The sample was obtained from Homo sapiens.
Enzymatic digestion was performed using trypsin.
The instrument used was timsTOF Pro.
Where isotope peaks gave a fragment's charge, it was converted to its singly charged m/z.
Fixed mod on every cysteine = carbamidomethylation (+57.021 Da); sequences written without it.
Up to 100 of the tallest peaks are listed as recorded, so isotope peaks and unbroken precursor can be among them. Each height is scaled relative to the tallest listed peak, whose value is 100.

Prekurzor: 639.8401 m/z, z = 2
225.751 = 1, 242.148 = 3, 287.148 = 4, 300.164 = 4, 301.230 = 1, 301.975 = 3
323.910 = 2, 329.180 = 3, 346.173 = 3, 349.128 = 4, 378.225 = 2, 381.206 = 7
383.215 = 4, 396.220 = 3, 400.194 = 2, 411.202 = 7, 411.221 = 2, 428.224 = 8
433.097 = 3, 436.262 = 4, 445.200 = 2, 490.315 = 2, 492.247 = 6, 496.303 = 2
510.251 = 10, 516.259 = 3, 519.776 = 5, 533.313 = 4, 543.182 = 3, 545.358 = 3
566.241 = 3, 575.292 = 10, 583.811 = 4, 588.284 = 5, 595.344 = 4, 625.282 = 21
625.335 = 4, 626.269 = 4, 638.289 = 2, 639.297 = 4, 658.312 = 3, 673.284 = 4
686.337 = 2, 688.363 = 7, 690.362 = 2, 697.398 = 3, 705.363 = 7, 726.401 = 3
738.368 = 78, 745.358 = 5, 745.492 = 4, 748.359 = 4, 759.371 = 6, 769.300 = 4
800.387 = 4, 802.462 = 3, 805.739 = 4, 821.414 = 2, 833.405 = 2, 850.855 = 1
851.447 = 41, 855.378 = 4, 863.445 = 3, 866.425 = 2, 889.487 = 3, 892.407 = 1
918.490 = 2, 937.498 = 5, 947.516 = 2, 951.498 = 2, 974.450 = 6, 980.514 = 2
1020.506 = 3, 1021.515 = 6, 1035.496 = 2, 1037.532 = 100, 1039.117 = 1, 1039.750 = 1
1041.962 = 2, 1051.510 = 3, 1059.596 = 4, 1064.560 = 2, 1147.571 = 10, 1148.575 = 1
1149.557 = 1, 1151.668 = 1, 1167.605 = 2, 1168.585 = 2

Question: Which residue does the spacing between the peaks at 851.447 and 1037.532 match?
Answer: That is a gap of 186.085, so it matches tryptophan (W) (residue mass 186.079).

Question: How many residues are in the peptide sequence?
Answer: Number of residues: 10.

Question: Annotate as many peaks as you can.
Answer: 242.148 (b2), 381.206 (y3), 411.202 (b3-17), 428.224 (b3), 492.247 (y4-18), 510.251 (y4), 625.282 (y5), 738.368 (y6), 851.447 (y7), 1020.506 (y8-17), 1037.532 (y8), 1147.571 (y9-18), 1148.575 (y9-18+i)

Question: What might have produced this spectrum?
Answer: LQWLLDESFK (prob. 99%)

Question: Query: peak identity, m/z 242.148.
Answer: m/z 242.148 is due to b2, that is, the first 2 residues (LQ), charge 1+.